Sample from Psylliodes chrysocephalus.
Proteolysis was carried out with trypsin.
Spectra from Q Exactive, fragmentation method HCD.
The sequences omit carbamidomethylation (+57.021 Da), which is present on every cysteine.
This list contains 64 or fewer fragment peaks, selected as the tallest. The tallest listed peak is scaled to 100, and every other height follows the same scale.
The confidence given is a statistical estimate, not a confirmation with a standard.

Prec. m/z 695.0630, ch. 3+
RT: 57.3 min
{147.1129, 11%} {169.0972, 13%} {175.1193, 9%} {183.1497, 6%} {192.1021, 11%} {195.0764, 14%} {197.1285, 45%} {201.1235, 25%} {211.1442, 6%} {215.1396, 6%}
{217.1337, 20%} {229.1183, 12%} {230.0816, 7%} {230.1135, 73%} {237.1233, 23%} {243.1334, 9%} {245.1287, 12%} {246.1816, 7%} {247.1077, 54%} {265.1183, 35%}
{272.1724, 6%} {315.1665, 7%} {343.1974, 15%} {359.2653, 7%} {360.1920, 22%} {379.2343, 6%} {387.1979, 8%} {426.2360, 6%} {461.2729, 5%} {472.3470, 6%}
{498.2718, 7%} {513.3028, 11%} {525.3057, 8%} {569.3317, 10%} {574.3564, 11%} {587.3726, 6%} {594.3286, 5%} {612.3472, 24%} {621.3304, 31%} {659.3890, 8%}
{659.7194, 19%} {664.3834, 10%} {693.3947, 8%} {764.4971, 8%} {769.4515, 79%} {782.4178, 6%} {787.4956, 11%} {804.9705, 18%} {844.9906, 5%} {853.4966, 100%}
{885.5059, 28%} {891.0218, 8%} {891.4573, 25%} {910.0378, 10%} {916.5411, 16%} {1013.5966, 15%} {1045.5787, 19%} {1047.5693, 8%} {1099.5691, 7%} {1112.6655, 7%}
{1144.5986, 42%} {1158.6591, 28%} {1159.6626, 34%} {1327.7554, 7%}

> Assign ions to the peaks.
y1+ +K at 147.1129, y4+ +SNI at 461.2729, y5+ +I at 574.3564, y8+ +PVD at 885.5059, y9+ +K at 1013.5966, y10+ +V at 1112.6655, y12+ +SQ at 1327.7554, y12++ at 664.3834, y14++ +PL at 769.4515, y15++ +A at 804.9705, y16++ +P at 853.4966, y16+++ at 569.3317, y17++ +I at 910.0378, b2+ +YT at 265.1183, y16-NH3++ at 844.9906, b2-H2O+ at 247.1077, b3-H2O+ at 360.1920, a2+ at 237.1233, int(PA) at 169.0972, int(IP-CO) at 183.1497, int(PV) at 197.1285, int(LS) at 201.1235, int(IP) at 211.1442, int(TI) at 215.1396, int(DI) at 229.1183, int(SQV) at 315.1665, int(IPAP) at 379.2343, int(PLSQ) at 426.2360, int(PLSQV) at 525.3057, int(PAPLSQ) at 594.3286

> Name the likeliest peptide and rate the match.
YTIPAPLSQVKPVDISNIK [very high, 99%]